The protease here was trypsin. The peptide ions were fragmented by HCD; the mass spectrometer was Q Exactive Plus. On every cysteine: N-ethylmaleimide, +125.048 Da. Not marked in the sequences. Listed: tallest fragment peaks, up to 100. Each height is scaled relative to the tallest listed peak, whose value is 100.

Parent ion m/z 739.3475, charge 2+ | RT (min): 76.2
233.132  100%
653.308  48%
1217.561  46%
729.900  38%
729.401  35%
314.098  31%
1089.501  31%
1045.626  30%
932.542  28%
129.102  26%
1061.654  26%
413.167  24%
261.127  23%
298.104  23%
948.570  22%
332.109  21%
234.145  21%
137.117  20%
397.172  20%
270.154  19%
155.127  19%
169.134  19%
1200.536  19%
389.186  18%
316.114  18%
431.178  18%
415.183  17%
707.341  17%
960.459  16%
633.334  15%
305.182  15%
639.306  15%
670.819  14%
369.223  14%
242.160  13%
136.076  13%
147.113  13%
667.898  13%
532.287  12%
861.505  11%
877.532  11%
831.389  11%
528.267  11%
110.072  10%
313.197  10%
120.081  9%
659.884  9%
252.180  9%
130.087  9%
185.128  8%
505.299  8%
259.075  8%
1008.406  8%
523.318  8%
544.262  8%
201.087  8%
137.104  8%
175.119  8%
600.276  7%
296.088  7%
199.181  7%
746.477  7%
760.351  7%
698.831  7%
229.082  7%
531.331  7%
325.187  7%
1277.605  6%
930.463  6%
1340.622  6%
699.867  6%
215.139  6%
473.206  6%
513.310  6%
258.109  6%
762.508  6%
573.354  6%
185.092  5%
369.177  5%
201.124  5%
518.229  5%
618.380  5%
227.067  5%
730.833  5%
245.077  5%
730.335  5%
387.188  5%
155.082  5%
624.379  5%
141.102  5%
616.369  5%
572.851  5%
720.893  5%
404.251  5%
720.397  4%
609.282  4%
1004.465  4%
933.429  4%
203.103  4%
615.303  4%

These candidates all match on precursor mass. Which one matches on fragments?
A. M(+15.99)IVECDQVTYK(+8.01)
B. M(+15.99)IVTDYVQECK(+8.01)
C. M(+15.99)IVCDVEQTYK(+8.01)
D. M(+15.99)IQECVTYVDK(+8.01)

It is D, M(+15.99)IQECVTYVDK(+8.01). Matching b and y ions: 4 for A, 4 for B, 4 for C and 12 for D.

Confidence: firm, 99%
Identified fragments: [(136.076, "imm Y"), (137.117, "y1-H2O"), (155.127, "y1"), (233.132, "a2"), (261.127, "b2"), (270.154, "y2"), (325.187, "b3-CH4SO"), (369.223, "y3"), (389.186, "b3"), (518.229, "b4"), (532.287, "y4"), (600.276, "y9-H2O++"), (609.282, "y9++"), (633.334, "y5"), (707.341, "p-CH4SO++"), (730.335, "p-H2O++"), (730.833, "p-NH3++"), (960.459, "y7"), (1089.501, "y8"), (1200.536, "y9-NH3"), (1217.561, "y9")]